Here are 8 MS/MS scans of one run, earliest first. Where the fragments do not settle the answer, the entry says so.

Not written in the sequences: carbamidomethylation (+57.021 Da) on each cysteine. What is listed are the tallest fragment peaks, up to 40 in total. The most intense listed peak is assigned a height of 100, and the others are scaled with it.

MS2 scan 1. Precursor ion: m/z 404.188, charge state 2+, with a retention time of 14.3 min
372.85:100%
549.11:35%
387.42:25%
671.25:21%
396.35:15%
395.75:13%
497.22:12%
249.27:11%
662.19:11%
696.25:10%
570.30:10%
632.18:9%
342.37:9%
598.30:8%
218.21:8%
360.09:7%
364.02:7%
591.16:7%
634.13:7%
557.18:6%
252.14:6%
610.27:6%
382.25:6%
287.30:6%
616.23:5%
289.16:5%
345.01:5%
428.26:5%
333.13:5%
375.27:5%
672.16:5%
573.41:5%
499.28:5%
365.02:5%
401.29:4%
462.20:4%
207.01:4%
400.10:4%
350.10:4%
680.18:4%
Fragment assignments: no ion series assigned
Proposed sequence: no reliable match

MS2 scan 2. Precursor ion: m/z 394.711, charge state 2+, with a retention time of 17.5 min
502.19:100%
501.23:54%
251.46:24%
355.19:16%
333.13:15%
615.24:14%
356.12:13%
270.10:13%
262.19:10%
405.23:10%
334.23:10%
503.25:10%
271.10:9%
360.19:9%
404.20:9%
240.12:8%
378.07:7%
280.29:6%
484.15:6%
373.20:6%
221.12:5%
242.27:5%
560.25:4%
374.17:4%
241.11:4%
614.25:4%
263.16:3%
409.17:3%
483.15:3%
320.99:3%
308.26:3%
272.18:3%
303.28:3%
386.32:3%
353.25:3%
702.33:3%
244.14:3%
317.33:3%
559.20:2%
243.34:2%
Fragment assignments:
262.19,y2
333.13,y3
404.20,y4
501.23,y5
251.46,y5++
244.14,y2-H2O
483.15,y5-H2O
484.15,y5-NH3
270.10,b3-H2O
Proposed sequence: SSIPAADK
Confidence in the match: good
Other possibilities: none in contention
PTMs: none
Elemental formula: C33H57N9O13

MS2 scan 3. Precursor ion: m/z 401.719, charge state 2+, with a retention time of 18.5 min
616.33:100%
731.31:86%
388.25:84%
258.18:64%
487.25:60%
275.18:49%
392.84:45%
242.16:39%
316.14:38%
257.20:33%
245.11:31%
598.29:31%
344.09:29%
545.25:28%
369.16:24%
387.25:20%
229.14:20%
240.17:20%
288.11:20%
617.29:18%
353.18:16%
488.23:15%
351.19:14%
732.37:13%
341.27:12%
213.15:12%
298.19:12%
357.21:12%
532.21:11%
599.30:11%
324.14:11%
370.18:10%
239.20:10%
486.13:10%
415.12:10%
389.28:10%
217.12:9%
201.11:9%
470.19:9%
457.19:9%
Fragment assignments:
275.18,y2
388.25,y3
487.25,y4
616.33,y5
731.31,y6
316.14,b3
415.12,b4
257.20,y2-H2O
288.11,a3
392.84,precursor-H2O++
389.28,y3 M+1
488.23,y4 M+1
617.29,y5 M+1
732.37,y6 M+1
Proposed sequence: ADEVLQK
Confidence in the match: good
Other possibilities: none in contention
PTMs: none
Elemental formula: C34H59N9O13

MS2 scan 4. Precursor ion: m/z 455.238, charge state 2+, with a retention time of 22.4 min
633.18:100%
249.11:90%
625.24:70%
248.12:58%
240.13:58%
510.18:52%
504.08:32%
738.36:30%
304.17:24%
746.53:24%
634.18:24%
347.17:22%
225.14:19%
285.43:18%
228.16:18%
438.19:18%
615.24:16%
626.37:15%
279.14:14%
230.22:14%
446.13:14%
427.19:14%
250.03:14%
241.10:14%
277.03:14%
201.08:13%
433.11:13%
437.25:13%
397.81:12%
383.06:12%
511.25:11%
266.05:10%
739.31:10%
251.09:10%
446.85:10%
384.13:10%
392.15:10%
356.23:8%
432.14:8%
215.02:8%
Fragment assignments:
248.12,y2
347.17,y3
510.18,y4
625.24,y5
738.36,y6
446.13,precursor-H2O++
511.25,y4 M+1
626.37,y5 M+1
739.31,y6 M+1
Proposed sequence: GNIDYVTK
Confidence in the match: good
Other possibilities: none in contention
PTMs: none
Elemental formula: C40H64N10O14

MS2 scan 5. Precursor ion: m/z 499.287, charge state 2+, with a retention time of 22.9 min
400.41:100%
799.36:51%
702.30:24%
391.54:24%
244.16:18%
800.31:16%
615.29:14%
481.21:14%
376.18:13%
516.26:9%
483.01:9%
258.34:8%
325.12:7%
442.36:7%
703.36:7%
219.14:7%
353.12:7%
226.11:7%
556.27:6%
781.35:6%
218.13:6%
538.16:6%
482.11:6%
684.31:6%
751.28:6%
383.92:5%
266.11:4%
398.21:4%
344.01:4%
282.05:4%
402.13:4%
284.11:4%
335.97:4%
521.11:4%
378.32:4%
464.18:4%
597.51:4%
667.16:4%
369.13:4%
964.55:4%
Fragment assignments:
244.16,y2
402.13,y4
516.26,y5
615.29,y6
702.30,y7
799.36,y8
400.41,y8++
226.11,y2-H2O
684.31,y7-H2O
781.35,y8-H2O
464.18,b5-H2O
703.36,y7 M+1
800.31,y8 M+1
Proposed sequence: VVPSVNGTPK
Confidence in the match: good
Other possibilities: none in contention
PTMs: none
Elemental formula: C44H76N12O14

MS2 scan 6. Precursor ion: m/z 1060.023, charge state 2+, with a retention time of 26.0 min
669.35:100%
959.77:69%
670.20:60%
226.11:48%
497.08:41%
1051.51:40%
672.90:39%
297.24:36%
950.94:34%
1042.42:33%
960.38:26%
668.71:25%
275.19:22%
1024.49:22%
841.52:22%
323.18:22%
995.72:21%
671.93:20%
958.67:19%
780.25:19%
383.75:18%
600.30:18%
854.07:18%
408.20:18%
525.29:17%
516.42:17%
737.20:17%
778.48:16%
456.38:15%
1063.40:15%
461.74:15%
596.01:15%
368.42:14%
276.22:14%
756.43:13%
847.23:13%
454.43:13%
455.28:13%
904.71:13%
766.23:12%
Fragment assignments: no ion series assigned
Proposed sequence: unassigned

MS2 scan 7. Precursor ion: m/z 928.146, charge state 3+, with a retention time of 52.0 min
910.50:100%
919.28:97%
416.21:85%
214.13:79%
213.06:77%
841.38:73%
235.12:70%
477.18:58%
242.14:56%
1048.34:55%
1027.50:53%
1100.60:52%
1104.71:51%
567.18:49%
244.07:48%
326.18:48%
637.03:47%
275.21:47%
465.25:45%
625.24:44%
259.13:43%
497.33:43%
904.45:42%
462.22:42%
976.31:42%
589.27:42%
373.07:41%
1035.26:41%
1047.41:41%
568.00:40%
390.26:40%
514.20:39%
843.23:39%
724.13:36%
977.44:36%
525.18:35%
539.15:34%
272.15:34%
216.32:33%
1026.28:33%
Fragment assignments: no ion series assigned
Proposed sequence: no peptide assigned

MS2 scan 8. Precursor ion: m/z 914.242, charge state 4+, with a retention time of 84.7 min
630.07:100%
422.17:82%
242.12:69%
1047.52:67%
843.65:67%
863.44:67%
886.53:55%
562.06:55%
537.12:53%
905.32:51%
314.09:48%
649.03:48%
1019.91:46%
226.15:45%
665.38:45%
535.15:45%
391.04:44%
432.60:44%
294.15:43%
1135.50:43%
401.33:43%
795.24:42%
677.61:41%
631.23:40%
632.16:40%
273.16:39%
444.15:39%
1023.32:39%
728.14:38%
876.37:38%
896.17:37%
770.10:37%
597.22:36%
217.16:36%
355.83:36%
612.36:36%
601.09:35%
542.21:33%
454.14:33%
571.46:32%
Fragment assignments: no ion series assigned
Proposed sequence: no confident match

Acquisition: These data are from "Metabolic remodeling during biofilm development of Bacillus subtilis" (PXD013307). The sample material stems from Bacillus subtilis subsp. subtilis NCIB 3610 = ATCC 6051 = DSM 10. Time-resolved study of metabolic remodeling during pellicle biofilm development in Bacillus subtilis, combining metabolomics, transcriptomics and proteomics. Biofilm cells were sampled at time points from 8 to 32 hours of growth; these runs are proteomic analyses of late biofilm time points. The peptides result from digestion with trypsin. Precursors were fragmented using HCD. Fragment masses are of low resolution, good to about 0.5 m/z.